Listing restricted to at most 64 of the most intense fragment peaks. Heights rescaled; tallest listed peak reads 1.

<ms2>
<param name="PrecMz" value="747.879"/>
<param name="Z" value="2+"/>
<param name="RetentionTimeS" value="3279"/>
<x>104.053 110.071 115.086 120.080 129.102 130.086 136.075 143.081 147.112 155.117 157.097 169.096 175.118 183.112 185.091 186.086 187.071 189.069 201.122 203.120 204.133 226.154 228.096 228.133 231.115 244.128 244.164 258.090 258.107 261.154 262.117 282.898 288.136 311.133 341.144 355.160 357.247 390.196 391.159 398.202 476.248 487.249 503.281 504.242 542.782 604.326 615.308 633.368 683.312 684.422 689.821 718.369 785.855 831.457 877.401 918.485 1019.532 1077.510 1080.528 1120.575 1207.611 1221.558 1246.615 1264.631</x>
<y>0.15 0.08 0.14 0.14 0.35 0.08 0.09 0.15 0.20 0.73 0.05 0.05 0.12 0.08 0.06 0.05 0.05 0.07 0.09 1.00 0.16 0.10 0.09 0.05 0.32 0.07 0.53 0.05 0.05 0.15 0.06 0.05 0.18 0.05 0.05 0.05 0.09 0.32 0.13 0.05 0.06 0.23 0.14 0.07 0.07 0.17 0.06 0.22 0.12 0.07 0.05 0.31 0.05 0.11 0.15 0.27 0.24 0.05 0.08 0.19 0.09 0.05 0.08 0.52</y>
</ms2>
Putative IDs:
#1 VMGSTTSINTLGEGK: confident
PTMs: none | Chemical formula: C61H107N17O24S | Monoisotopic mass: 1493.7396 Da | Cleavages seen: 12 of 14 | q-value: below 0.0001 | Source protein: Family with sequence similarity 83 member Hb (fam83hb, A0A671UF93) | Protein's organism: Sparus aurata
Peak identities: M immonium (104.053), y1-18 (129.102), y1-17 (130.086), y1 (147.112), int(SI-18) (183.112), int(GE) (187.071), int(MG) (189.069), int(SI) (201.122), a2 (203.120), y2 (204.133), int(IN) (228.133), b2 (231.115), b3 (288.136), y4 (390.196), y5 (503.281), y6 (604.326), y14-17^2 (689.821), y7 (718.369), y8 (831.457), y9 (918.485), y10 (1019.532), y11 (1120.575), y12 (1207.611), y13-18 (1246.615), y13 (1264.631)

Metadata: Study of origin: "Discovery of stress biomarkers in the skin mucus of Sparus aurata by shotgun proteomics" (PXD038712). The biological material was derived from Sparus aurata. Sample conditions: material: skin mucus; treatment: hypoxia. The peptides come from proteins digested with trypsin. The measurements were made on Q Exactive.